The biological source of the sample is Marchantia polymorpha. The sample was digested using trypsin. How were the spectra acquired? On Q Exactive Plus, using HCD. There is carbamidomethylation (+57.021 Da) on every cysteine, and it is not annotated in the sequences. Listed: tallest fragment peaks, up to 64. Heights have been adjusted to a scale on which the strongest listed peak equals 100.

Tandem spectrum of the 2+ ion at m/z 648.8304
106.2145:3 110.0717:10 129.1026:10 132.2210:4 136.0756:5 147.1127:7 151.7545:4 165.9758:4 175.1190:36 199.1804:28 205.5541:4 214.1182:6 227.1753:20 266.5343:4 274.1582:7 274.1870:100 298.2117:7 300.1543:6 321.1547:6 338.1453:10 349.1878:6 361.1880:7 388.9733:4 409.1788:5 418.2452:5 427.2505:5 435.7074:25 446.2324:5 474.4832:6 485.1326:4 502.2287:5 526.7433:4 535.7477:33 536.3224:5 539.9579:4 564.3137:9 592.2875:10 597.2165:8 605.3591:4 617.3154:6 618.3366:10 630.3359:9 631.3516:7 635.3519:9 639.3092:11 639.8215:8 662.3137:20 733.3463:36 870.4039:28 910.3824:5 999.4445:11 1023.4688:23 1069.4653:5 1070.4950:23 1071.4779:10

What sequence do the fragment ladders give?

Precursor m/z 648.8304 at 2+ works out to 1295.646 Da neutral mass.

y ladder as read from the C-terminus, with water plus a proton (19.018) as the base:
y1 175.1190: +156.1012 = R
y2 274.1870: +99.0680 = V
y4 446.2324: +172.0454 = a gap (could be D + G, in either order)
y6 662.3137: +216.0813 = a gap (could be D + T, or E + S, in either order)
y7 733.3463: +71.0326 = A
y8 870.4039: +137.0576 = H
y9 999.4445: +129.0406 = E
y10 1070.4950: +71.0505 = A
Mass difference, last y ion to MH+: 226.16 = perhaps L/I + L/I

Reading the b ions from the N-terminus, with a proton (1.007) as the start:
b2 227.1753: +226.1680 = perhaps L/I + L/I
b3 298.2117: +71.0364 = A
b4 427.2505: +129.0388 = E
b5 564.3137: +137.0632 = H
b6 635.3519: +71.0382 = A
b 1023.4688: +388.1169 = an unresolved gap
Beyond the last b ion, up to the whole peptide (MH+, less water): 255.17 = a gap (could be R + V, in either order)

Combined: <226.1680>AEHA<216.0813><172.0454>VR. These steps give only the mass of each gap.

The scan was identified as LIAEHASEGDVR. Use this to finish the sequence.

226.1680 = LI (calculated 226.168)
216.0813 = SE (calculated 216.075)
172.0454 = GD (calculated 172.048)
The peptide's calculated mass is 1295.647 Da.

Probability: 99%
Assigned peaks: y1 = 175.1190, y2 = 274.1870, y4 = 446.2324, y6 = 662.3137, y7 = 733.3463, y8 = 870.4039, y8^2 = 435.7074, y9 = 999.4445, y10 = 1070.4950, y10^2 = 535.7477, y11^2 = 592.2875, b2 = 227.1753, b3 = 298.2117, b4 = 427.2505, b5 = 564.3137, b6 = 635.3519, b10 = 1023.4688, y10-H2O^2 = 526.7433, a2 = 199.1804, a5 = 536.3224, prec-H2O^2 = 639.8215, AEH internal = 338.1453, imm(H) = 110.0717